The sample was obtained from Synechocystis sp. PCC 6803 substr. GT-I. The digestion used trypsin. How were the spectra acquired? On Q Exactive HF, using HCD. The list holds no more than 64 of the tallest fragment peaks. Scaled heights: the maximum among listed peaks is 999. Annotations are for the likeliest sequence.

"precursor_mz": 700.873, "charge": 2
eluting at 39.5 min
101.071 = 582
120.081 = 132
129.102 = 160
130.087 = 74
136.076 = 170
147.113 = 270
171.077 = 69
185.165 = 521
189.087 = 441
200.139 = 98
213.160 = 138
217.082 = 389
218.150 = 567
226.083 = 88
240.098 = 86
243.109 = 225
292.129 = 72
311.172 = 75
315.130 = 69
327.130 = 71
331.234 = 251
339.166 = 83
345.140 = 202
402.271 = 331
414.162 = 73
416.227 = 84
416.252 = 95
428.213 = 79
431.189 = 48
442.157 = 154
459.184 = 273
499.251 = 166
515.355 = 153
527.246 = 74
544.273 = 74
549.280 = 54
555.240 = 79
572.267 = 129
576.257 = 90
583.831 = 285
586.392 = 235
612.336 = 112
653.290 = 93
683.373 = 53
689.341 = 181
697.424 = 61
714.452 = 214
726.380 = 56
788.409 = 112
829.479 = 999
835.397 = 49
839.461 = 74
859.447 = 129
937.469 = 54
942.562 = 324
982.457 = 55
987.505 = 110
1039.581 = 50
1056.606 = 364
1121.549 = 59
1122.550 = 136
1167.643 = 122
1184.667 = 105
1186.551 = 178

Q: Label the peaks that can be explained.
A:
* 101.07 = Imm-Q
* 129.10 = y1-18
* 130.09 = y1-17
* 147.11 = y1
* 189.09 = a2
* 200.14 = y2-18
* 217.08 = b2
* 218.15 = y2
* 243.11 = internal QN
* 315.13 = internal DQA
* 327.13 = b3-18
* 331.23 = y3
* 345.14 = b3
* 402.27 = y4
* 428.21 = internal IDQA
* 431.19 = a4
* 442.16 = b4-17
* 459.18 = b4
* 515.36 = y5
* 544.27 = a5
* 555.24 = b5-17
* 572.27 = b5
* 583.83 = y11-18^2
* 586.39 = y6
* 697.42 = y7-17
* 714.45 = y7
* 829.48 = y8
* 942.56 = y9
* 982.46 = b9-17
* 1039.58 = y10-17
* 1056.61 = y10
* 1167.64 = y11-17
* 1184.67 = y11

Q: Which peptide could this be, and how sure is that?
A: SEQNIDQALAIAK - 99%